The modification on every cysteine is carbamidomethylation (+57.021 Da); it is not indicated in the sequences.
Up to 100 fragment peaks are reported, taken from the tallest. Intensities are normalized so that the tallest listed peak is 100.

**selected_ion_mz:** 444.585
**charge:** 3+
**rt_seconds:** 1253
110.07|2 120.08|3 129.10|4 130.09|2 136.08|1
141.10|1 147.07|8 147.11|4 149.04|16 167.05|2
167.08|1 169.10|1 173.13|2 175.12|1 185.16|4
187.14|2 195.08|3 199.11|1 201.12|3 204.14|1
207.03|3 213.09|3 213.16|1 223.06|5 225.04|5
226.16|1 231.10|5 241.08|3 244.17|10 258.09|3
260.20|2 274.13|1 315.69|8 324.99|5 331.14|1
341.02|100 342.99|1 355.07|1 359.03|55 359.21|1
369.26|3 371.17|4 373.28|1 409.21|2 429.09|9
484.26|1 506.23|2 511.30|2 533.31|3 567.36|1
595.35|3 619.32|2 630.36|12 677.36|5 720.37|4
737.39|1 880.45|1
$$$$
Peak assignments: [(147.11, "y1"), (511.30, "y5"), (737.39, "y7"), (369.26, "b3"), (595.35, "b5"), (129.10, "y1-H2O"), (130.09, "y1-NH3"), (720.37, "y7-NH3"), (567.36, "a5"), (110.07, "imm(H)")]
Potential peptides: {"LRVPEPEGLGHK": "probable"}
Modifications: none; Chemical formula: C59H98N18O17; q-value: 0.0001; Protein: Plectin (PLEC, A0A3Q1NIP5); Taxon: Bos taurus; Stretches of unproven order: L1-V3, P4-E5, P6-E7, G8-H11

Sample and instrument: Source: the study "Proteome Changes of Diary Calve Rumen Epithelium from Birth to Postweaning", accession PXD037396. Sample species: Bos taurus. Sample details: strain: Holstein; material: rumen epithelium. The peptides come from proteins digested with trypsin. Instrument and fragmentation method: Q Exactive HF, HCD.